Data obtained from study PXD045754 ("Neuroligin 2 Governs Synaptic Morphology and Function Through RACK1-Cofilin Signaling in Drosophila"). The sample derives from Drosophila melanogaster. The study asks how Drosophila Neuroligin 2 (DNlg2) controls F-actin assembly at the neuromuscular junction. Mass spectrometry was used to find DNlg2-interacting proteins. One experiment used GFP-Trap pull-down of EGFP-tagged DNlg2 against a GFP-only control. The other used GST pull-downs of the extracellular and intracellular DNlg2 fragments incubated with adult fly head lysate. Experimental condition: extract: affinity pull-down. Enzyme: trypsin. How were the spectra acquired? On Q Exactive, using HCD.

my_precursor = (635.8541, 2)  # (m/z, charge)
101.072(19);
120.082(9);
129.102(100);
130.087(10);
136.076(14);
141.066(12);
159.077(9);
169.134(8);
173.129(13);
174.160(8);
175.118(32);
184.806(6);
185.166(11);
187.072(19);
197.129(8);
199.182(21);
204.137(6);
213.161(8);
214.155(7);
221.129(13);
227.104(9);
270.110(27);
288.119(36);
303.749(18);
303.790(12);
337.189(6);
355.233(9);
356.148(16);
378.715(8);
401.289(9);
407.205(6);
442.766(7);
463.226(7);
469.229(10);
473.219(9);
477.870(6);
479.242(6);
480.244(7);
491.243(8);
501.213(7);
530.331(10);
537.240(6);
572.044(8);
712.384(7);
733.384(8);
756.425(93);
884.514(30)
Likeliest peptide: ADTVKPEELLR
P(correct): 99%
Alternative assignments: none close
Modifications: none | Chemical formula: C55H95N15O19 | Monoisotopic mass: 1269.6929 Da | Error: +0.6 ppm | Explained intensity: 43% | Bond coverage: 7 of 10 | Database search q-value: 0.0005 | Observed mass: 1269.694 Da
Assigned peaks: 159.077 a2; 175.118 y1; 187.072 b2; 270.110 b3-H2O; 288.119 b3; 356.148 int. PEE; 378.715 y6^2; 401.289 y3; 442.766 y7^2; 469.229 int. PEEL; 530.331 y4; 756.425 y6; 884.514 y7